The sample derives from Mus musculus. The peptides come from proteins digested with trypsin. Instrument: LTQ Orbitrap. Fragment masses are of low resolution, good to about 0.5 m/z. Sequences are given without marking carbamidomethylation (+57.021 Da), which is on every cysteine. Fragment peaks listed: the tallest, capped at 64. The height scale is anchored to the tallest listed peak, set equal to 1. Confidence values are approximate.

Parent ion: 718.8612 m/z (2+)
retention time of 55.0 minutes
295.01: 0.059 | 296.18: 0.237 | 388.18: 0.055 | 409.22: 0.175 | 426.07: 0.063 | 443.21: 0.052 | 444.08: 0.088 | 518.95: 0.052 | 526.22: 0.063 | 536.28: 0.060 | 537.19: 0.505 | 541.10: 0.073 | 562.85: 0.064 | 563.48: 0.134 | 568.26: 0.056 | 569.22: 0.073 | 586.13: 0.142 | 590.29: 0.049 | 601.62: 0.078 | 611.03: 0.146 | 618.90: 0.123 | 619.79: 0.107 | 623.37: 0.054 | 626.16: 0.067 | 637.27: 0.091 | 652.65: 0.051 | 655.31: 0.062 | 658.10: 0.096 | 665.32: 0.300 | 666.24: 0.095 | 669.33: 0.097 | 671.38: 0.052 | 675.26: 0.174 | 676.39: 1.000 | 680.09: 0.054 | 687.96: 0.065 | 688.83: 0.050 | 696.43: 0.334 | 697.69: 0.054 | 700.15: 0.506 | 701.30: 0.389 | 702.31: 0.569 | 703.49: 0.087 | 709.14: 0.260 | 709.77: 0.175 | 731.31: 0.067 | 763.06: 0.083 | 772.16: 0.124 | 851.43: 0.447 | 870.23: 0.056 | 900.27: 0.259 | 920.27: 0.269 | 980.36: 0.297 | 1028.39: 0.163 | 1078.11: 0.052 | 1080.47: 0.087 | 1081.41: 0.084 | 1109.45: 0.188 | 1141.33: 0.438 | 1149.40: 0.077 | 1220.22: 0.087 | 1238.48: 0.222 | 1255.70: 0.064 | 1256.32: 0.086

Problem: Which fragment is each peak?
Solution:
  537.19 y4
  851.43 y6
  1141.33 b9
  665.32 y5
  980.36 y7
  900.27 b7
  296.18 y2
  1238.48 y9
  1109.45 y8
  709.77 prec-H2O++
  409.22 y3
  1028.39 b8
  586.13 b5
  772.16 b6
  669.33 y10++
  666.24 y5 isotope
  1256.32 b10
  426.07 y6++
  568.26 b5-H2O

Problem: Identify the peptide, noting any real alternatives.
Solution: VVEEEWQQIDR(+6.02) (confidence 0.99)

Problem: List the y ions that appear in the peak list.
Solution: y2, y3, y4, y5, y6, y7, y8, y9 and y10.

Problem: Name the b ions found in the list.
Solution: b5, b6, b7, b8, b9 and b10.